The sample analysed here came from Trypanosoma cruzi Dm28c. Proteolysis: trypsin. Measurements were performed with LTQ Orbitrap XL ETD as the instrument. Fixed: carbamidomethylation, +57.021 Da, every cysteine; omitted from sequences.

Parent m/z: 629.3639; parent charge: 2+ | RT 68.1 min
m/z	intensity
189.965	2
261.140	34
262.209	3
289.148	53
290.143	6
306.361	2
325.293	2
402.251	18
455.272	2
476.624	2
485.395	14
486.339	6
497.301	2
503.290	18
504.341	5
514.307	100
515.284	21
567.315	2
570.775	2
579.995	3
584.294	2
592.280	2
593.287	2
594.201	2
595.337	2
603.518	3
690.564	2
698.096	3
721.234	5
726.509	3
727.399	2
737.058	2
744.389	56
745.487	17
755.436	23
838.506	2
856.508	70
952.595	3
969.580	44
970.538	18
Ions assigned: 289.148 -> b_2; 402.251 -> b_3; 503.290 -> b_4; 514.307 -> y_4; 727.399 -> b_6-NH3; 755.436 -> y_6; 838.506 -> y_7-H2O; 856.508 -> y_7; 969.580 -> y_8
First choice: (+26)-VYITQIPLER (30%) or anything else (70%)